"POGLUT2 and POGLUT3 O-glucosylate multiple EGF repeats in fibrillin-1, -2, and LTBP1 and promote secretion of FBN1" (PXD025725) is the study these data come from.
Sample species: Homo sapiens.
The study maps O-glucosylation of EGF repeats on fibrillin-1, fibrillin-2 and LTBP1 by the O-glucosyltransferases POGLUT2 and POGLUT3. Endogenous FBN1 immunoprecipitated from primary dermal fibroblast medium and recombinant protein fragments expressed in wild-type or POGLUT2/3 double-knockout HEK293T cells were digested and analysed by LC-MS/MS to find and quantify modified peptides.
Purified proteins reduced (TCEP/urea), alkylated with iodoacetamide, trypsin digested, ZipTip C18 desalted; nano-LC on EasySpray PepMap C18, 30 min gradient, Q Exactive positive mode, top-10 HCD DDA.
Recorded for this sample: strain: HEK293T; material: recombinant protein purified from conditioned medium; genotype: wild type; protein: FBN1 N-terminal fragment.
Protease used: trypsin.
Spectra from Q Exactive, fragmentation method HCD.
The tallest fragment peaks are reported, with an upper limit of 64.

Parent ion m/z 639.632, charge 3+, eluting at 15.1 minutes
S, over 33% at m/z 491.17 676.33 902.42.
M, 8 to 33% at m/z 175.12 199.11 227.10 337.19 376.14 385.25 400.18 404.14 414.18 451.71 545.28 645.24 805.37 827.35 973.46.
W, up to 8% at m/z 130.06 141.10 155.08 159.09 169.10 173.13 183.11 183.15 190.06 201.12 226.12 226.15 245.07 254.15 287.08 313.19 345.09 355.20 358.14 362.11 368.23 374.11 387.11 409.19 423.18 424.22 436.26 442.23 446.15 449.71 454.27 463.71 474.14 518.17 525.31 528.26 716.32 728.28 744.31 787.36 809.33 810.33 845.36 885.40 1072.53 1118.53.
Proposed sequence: [+57.0215]-C[+57.0215]WSPGVTVAPEMC[+57.0215]PIR, 75%
Neutral mass: 1915.874 Da
Fragment annotation: 902.42 [y7], 491.17 [b3], 676.33 [y5], 451.71 [y7^2], 973.46 [y8], 404.14 [b2], 827.35 [b7-H2O], 805.37 [y6], 645.24 [b5], 376.14 [a2], 227.10 [int PE], 385.25 [y3], 199.11 [int PE-CO], 545.28 [y4], 175.12 [y1], 368.23 [y3-NH3], 845.36 [b7], 744.31 [b6], 355.20 [int PGVT], 201.12 [int VT], 1072.53 [y9], 173.13 [int VT-CO], 358.14 [int PEM], 254.15 [int PGV], 518.17 [int PEMC[+57.0215]], 885.40 [y7-NH3], 190.06 [a1], 155.08 [int PG], 787.36 [y6-H2O], 525.31 [int PGVTVA], 183.11 [int VT-H2O], 528.26 [y4-NH3], 141.10 [int AP-CO], 169.10 [int AP], 716.32 [a6], 159.09 [imm W], 454.27 [int PGVTV]